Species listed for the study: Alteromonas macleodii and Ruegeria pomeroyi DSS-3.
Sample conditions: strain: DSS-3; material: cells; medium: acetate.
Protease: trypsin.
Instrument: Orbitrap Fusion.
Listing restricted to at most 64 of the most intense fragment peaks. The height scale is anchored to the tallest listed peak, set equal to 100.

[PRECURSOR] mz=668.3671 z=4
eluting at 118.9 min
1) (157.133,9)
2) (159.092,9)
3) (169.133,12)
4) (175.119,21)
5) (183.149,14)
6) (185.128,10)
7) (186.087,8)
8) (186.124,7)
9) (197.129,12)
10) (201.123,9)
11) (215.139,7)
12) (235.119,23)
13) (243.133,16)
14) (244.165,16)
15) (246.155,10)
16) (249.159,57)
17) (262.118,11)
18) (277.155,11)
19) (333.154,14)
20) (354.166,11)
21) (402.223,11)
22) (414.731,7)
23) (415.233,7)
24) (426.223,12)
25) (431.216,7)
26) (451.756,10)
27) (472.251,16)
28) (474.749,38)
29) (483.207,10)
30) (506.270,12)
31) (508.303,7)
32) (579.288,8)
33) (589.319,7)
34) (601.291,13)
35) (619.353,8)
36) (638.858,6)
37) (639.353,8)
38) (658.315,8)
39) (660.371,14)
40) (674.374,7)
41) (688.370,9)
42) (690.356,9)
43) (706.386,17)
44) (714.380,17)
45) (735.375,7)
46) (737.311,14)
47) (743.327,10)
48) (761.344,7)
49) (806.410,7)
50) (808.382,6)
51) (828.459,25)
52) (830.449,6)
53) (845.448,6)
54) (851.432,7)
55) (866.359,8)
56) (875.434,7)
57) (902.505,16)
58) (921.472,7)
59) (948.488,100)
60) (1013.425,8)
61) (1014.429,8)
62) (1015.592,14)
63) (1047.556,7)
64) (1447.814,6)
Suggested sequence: LYPIGTHLSPVLFNAVPHLEAPER
Confidence: probable
Other candidates: -
Mods: none
Chemical formula: C125H192N32O33
Precursor error: +2.4 ppm
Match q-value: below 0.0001
Taxon: Ruegeria pomeroyi
Observed mass: 2669.439 Da
Order not shown by the fragments: L1-Y2, P3-L12, F13-A15, A21-E23
Fragment annotation:
1) (157.133,9) unassigned
2) (159.092,9) unassigned
3) (169.133,12) unassigned
4) (175.119,21) y1
5) (183.149,14) unassigned
6) (185.128,10) unassigned
7) (186.087,8) unassigned
8) (186.124,7) unassigned
9) (197.129,12) unassigned
10) (201.123,9) unassigned
11) (215.139,7) unassigned
12) (235.119,23) unassigned
13) (243.133,16) unassigned
14) (244.165,16) unassigned
15) (246.155,10) unassigned
16) (249.159,57) a2
17) (262.118,11) unassigned
18) (277.155,11) b2
19) (333.154,14) internal-FNA
20) (354.166,11) unassigned
21) (402.223,11) unassigned
22) (414.731,7) unassigned
23) (415.233,7) unassigned
24) (426.223,12) y7++
25) (431.216,7) unassigned
26) (451.756,10) unassigned
27) (472.251,16) y4
28) (474.749,38) y8++
29) (483.207,10) unassigned
30) (506.270,12) internal-PIGTH
31) (508.303,7) unassigned
32) (579.288,8) unassigned
33) (589.319,7) unassigned
34) (601.291,13) y5
35) (619.353,8) internal-PIGTHL
36) (638.858,6) unassigned
37) (639.353,8) unassigned
38) (658.315,8) unassigned
39) (660.371,14) unassigned
40) (674.374,7) unassigned
41) (688.370,9) unassigned
42) (690.356,9) y12++
43) (706.386,17) unassigned
44) (714.380,17) y6
45) (735.375,7) unassigned
46) (737.311,14) unassigned
47) (743.327,10) unassigned
48) (761.344,7) unassigned
49) (806.410,7) unassigned
50) (808.382,6) unassigned
51) (828.459,25) unassigned
52) (830.449,6) unassigned
53) (845.448,6) unassigned
54) (851.432,7) y7
55) (866.359,8) unassigned
56) (875.434,7) unassigned
57) (902.505,16) unassigned
58) (921.472,7) unassigned
59) (948.488,100) y8
60) (1013.425,8) unassigned
61) (1014.429,8) unassigned
62) (1015.592,14) unassigned
63) (1047.556,7) y9
64) (1447.814,6) unassigned